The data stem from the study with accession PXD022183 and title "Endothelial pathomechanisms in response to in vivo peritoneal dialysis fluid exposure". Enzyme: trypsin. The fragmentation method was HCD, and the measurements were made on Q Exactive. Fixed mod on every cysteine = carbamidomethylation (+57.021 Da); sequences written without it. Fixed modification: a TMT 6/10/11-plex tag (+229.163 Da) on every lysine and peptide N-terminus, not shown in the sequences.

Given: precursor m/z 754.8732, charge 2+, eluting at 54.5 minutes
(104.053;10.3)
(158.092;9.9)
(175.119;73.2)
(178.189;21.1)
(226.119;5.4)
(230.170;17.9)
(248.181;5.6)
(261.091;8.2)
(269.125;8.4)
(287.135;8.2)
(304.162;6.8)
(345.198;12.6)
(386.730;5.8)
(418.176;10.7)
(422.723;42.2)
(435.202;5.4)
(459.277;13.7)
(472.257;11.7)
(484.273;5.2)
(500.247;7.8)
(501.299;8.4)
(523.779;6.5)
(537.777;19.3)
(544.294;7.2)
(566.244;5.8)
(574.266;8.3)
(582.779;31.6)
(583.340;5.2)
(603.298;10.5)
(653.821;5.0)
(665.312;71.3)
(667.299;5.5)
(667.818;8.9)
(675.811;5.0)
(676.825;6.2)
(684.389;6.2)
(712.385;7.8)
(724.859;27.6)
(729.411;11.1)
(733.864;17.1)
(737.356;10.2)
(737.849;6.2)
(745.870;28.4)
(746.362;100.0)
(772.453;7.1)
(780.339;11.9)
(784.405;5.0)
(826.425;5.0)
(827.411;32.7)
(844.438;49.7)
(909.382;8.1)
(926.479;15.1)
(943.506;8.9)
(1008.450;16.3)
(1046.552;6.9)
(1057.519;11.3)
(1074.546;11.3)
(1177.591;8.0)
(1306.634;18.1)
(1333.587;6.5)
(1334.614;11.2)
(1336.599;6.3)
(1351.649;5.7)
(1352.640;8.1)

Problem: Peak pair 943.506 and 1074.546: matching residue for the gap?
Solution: Gap of 131.040 observed, consistent with residue mass 131.040 for methionine (M).

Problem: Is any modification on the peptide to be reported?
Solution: No, none to report.

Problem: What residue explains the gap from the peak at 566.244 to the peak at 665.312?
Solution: Observed 99.068, residue mass 99.068, matched to valine (V).

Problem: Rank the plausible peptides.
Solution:
1) DRVEDVMMER | very high, 99%

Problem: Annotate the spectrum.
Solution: immonium M 104.05, y1-NH3 158.09, y1 175.12, intact tag 230.17, ME internal 261.09, y2-NH3 287.14, y2 304.16, b1 345.20, y3-NH3 418.18, b5++ 422.72, y3 435.20, b6++ 472.26, b2-NH3 484.27, RVED internal 500.25, b2 501.30, b7++ 537.78, y4 566.24, y9-NH3++ 574.27, y9++ 582.78, b3-NH3 583.34, b8++ 603.30, y5 665.31, b9++ 667.82, b4-NH3 712.39, b4 729.41, p-H2O++ 745.87, p-NH3++ 746.36, y6 780.34, b5-H2O 826.43, b5-NH3 827.41, b5 844.44, y7 909.38, b6-NH3 926.48, b6 943.51, y8 1008.45, a7 1046.55, b7-NH3 1057.52, b7 1074.55